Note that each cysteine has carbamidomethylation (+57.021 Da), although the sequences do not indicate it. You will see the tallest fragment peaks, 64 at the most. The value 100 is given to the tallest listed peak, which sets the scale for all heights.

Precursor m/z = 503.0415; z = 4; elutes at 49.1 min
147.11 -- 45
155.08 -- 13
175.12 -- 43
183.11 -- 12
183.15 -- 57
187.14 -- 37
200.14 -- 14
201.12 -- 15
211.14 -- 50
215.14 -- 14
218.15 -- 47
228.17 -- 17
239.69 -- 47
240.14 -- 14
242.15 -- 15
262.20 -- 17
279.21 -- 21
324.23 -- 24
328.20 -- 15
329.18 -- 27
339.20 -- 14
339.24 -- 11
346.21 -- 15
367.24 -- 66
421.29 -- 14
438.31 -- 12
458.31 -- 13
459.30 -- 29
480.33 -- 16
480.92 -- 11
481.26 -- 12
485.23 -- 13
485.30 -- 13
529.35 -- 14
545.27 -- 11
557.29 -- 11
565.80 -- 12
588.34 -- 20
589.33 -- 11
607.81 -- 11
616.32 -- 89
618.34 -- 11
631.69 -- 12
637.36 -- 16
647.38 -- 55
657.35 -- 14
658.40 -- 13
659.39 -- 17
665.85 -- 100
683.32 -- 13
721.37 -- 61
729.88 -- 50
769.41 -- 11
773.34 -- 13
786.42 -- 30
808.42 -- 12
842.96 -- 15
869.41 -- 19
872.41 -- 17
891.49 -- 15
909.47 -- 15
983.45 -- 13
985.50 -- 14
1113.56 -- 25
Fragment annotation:
y1 +K 147.11
y2 +A 218.15
y3 +Q 346.21
y4 +L 459.30
y5 +E 588.34
y9(2+) 565.80
y10(2+) +T 616.32
y11(2+) +V 665.85
y12(2+) +Q 729.88
y13(2+) +L 786.42
y14(2+) +L 842.96
y15(2+) +P 891.49
y16(3+) +K 637.36
b2 +VK 228.17
b4 +PL 438.31
y2-H2O 200.14
y2-NH3 201.12
y3-H2O 328.20
y3-NH3 329.18
y9-NH3 1113.56
y9-NH3(2+) 557.29
y10-NH3(2+) 607.81
y11-NH3(2+) 657.35
y12-NH3(2+) 721.37
b2-NH3 211.14
b4-NH3 421.29
internal LQ 242.15
internal PLL 324.23
internal KPL 339.24
Peptide call: VKPLLQVTRQEEELQAK
Reliability: firm, 99%
Elemental formula: C88H153N25O28
Precursor mass error: +2.6 ppm
Share of listed intensity explained: 54%
Backbone bonds with an ion: 13 of 16
Precursor neutral mass: 2008.137 Da
Order not fixed by the main ion series: R9-E12

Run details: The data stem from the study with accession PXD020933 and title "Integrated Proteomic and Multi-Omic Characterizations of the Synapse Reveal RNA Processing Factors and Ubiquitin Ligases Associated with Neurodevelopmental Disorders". The study's record names Homo sapiens and Mus musculus. The study maps the composition of the excitatory synapse by proteomics of postsynaptic density (PSD) preparations from human iPSC-derived induced neurons and third-trimester fetal human cortex. It also maps the interactors of the neurodevelopmental disorder proteins CUL3 and DDX3X by immunoprecipitation from adult mouse cortex, with IgG as control. Experimental condition: material: cortex; genotype: wild type; treatment: immunoprecipitation with anti-CUL3; time: adult; extract: immunoprecipitate. Digested with trypsin. Fragmentation: HCD; instrument: Q Exactive.